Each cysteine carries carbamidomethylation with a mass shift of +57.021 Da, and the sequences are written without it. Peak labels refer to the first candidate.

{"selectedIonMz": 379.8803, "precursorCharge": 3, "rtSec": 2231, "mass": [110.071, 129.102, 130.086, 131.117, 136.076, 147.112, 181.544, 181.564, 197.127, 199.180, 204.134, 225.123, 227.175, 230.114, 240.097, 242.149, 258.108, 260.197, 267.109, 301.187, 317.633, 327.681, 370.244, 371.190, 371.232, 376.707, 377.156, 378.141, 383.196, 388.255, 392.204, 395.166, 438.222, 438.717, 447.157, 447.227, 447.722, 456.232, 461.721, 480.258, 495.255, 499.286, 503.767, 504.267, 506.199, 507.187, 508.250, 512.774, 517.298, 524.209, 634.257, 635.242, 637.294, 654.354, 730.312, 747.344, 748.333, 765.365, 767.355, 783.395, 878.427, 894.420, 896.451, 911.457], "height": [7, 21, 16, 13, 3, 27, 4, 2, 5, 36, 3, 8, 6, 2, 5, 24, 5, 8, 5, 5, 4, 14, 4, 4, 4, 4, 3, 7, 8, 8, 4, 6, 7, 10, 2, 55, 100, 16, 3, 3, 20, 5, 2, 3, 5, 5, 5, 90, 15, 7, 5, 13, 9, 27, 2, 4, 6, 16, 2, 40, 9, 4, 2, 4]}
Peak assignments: {"imm H": 110.07, "y1-H2O+": 129.10, "y1-NH3+": 130.09, "y1+": 147.11, "a2+": 199.18, "b2+": 227.18, "internal QE-CO": 230.11, "internal QE-H2O": 240.10, "internal LQ": 242.15, "internal QE": 258.11, "y2+": 260.20, "internal EH": 267.11, "y5++": 327.68, "y3-H2O+": 370.24, "internal LQE": 371.19, "y3-NH3+": 371.23, "internal QEH-H2O": 377.16, "y6-H2O++": 383.20, "y3+": 388.26, "y6++": 392.20, "internal QEH": 395.17, "y7-H2O++": 447.23, "y7-NH3++": 447.72, "y7++": 456.23, "y4-H2O+": 499.29, "y8-H2O++": 503.77, "internal LQEH": 508.25, "y8++": 512.77, "y4+": 517.30, "internal QEHE": 524.21, "y5+": 654.35, "y6+": 783.40, "b7+": 878.43, "y7+": 911.46}
Candidates, best first:
* ILQEHEQIK (confidence 0.99)
Calculated monoisotopic mass: 1136.6190 Da; Error: +0.1 ppm; Cleavages seen: 8 of 8; Organism: Mus musculus; Precursor neutral mass: 1136.619 Da

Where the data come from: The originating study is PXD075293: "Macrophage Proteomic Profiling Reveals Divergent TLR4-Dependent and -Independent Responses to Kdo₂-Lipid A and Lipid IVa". Sample origin: Mus musculus. Urea lysis, TCEP reduction, iodoacetamide alkylation, overnight trypsin digestion, C18 ZipTip desalting; nano-LC C18 50 cm column, 190 min gradient, Orbitrap Fusion Eclipse, positive mode, data-dependent HCD, label-free. Experimental condition: strain: immortalized bone-marrow-derived macrophages (iBMDM); material: cells; genotype: wild type; treatment: Pam3CSK4 priming then transfected Kdo2-lipid A (double stimulation); time: 6 h priming then 24 h transfection. Protease: trypsin. MS2 fragmentation method: HCD.